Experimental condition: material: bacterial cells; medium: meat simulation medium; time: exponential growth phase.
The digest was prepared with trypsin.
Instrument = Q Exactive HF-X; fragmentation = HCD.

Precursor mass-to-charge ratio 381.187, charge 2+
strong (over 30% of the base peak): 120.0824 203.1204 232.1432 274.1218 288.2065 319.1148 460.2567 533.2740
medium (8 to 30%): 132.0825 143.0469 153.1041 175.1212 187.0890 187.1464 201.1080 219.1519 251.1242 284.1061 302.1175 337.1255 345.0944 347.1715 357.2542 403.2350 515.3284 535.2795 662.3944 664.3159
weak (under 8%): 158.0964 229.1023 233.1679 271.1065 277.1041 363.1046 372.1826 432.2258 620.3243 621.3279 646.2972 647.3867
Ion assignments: 158.0964 = y1-17; 175.1212 = y1; 201.1080 = a2; 229.1023 = b2; 232.1432 = y2; 372.1826 = prec-18^2; 432.2258 = y4; 533.2740 = y5; 664.3159 = y6
Top hit: PMTAEGR
Estimated probability: 99%
Modifications: none
Molecular formula: C30H52N10O11S
Calculated monoisotopic mass: 760.3538 Da
Intensity explained: 23%
Bond coverage: 5 of 6
Measured neutral mass: 760.359 Da
Order not shown by the fragments: A4-E5